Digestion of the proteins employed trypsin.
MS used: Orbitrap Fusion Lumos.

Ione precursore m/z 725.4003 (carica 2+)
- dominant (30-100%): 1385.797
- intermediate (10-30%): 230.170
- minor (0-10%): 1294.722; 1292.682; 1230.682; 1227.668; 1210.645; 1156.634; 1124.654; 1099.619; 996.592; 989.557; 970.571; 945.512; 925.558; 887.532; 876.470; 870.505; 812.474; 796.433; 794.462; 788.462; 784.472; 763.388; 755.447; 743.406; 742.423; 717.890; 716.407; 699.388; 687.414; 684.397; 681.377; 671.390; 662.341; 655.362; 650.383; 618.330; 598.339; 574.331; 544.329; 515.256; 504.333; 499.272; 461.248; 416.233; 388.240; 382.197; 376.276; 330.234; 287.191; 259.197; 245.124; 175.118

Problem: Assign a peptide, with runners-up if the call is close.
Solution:
- (+229.16)-GEM(+15.99)VTILAQSR, probability 99%

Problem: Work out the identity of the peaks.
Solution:
  175.12 y1
  461.25 y4
  574.33 y5
  687.41 y6
  788.46 y7
  887.53 y8
  287.19 b1
  416.23 b2
  662.34 b4
  763.39 b5
  876.47 b6
  989.56 b7
  245.12 y2-NH3
  870.51 y8-NH3
  970.57 y9-CH4SO
  1099.62 y10-CH4SO
  499.27 b3-CH4SO
  598.34 b4-CH4SO
  699.39 b5-CH4SO
  812.47 b6-CH4SO
  925.56 b7-CH4SO
  996.59 b8-CH4SO
  1124.65 b9-CH4SO
  259.20 a1
  388.24 a2
  230.17 whole tag